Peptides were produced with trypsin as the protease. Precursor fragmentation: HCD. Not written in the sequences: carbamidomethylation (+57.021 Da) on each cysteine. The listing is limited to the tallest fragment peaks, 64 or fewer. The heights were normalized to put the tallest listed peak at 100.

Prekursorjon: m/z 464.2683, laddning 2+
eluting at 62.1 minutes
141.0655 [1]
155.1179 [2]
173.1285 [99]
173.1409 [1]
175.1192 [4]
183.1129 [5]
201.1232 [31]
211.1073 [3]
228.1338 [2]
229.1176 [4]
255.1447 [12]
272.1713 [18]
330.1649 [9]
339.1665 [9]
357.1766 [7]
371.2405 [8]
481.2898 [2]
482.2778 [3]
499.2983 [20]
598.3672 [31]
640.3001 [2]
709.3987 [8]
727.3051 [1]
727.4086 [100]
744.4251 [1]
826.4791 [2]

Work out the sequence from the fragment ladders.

Precursor: m/z 464.2683; charge: 2+; neutral mass: 926.522 Da.

y ladder (C-terminus first), start = water + proton (19.018):
y1 175.1192: +156.1014 = R
y2 272.1713: +97.0521 = P
y3 371.2405: +99.0692 = V
y4 499.2983: +128.0578 = Q
y5 598.3672: +99.0689 = V
y6 727.4086: +129.0414 = E
y7 826.4791: +99.0705 = V
The whole peptide (MH+) lies 101.05 above the last y ion, matching T

The b ions, taken from the N-terminus, build up from a proton (1.007):
b2 201.1232: +200.1159 = a gap that fits L/I + S, or T + V (order open)
b3 330.1649: +129.0417 = E

The matching peptide is TVEVQVPR; 926.519 Da is its calculated mass.

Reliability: 99%
Ion assignments:
* 173.1285 = a2
* 175.1192 = y1
* 183.1129 = b2-H2O
* 201.1232 = b2
* 211.1073 = VE-H2O internal
* 228.1338 = VQ internal
* 229.1176 = VE internal
* 255.1447 = y2-NH3
* 272.1713 = y2
* 330.1649 = b3
* 339.1665 = EVQ-H2O internal
* 357.1766 = EVQ internal
* 371.2405 = y3
* 481.2898 = y4-H2O
* 499.2983 = y4
* 598.3672 = y5
* 709.3987 = y6-H2O
* 727.4086 = y6
* 826.4791 = y7